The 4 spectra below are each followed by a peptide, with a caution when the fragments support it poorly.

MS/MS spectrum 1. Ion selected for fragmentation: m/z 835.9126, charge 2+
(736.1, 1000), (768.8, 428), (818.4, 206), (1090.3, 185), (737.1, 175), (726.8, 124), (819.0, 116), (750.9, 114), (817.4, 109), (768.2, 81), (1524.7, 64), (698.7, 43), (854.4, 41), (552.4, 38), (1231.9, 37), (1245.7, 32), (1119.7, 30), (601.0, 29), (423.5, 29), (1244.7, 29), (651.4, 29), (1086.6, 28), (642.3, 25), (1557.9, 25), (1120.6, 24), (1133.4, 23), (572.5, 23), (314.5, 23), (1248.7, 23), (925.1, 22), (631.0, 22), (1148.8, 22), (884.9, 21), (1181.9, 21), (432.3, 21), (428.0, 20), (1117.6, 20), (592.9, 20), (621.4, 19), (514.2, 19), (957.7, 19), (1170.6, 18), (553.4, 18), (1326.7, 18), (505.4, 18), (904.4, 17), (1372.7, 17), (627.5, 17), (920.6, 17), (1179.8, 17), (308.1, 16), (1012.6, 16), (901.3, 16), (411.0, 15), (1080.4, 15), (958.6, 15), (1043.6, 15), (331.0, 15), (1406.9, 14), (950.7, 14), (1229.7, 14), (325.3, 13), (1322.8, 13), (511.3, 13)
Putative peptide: LSPESAEEYIEYLK
Chance of being right: 0.80
Competing matches: none close
Annotated peaks: 736.1 y12++ | 726.8 y12-H2O++ | 1524.7 b13 | 552.4 y4 | 1119.7 b10 | 423.5 y3 | 1244.7 y10 | 1086.6 y8 | 1557.9 y13 | 1120.6 b10 13C | 1248.7 b11 | 553.4 y4 13C

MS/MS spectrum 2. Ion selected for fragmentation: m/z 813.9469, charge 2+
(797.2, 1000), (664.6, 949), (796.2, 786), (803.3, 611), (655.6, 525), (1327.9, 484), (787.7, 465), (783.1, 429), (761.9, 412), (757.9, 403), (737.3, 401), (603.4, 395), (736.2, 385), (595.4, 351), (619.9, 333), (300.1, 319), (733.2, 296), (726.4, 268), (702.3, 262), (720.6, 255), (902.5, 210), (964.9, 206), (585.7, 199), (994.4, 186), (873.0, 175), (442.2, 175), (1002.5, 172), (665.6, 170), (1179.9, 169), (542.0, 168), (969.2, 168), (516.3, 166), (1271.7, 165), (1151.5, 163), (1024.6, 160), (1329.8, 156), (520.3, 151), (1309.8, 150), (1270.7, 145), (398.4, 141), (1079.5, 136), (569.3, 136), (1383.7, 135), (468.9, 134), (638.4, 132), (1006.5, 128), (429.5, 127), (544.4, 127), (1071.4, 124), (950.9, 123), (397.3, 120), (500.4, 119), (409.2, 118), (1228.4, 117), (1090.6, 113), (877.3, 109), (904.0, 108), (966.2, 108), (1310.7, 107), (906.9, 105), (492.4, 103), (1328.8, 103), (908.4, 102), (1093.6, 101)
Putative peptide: unknown

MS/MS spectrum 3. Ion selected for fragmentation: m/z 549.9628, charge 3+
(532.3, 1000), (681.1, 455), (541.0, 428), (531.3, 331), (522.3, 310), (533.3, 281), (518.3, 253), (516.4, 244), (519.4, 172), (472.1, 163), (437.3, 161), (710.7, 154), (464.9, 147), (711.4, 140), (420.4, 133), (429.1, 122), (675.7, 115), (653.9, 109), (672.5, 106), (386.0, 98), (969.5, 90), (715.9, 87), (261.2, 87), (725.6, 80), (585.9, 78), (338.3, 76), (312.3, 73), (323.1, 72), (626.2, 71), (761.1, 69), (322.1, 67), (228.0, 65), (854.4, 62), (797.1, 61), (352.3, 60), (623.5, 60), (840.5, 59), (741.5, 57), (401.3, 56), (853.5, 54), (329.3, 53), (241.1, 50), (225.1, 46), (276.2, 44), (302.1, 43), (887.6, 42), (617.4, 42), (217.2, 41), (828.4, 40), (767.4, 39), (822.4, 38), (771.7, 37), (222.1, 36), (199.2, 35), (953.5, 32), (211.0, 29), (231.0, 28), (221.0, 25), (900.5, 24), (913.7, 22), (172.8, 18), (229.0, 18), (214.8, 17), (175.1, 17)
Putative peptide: unassigned

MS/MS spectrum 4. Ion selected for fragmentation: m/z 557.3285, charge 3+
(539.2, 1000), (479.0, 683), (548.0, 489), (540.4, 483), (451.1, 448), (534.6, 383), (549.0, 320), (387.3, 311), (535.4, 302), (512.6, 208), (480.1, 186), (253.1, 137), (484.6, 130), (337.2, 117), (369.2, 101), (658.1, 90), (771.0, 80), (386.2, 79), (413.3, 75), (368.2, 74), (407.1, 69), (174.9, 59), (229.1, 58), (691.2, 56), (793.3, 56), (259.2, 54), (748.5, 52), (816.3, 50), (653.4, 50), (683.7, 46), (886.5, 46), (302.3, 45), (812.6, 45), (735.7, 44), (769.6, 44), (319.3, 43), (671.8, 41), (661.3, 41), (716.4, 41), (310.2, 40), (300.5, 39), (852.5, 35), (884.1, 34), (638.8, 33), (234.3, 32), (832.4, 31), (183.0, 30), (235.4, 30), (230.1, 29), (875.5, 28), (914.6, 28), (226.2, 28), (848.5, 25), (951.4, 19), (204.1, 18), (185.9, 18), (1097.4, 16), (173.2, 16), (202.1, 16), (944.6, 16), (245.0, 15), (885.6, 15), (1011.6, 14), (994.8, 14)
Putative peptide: no reliable match

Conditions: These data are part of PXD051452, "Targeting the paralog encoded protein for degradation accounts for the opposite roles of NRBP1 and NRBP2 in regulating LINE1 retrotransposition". The sample material stems from Homo sapiens. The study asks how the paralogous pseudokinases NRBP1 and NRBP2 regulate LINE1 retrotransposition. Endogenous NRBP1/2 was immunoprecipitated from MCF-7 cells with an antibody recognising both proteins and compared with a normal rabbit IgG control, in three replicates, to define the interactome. The digestion used trypsin. Fragments were measured at unit resolution, so match them within 0.5 m/z.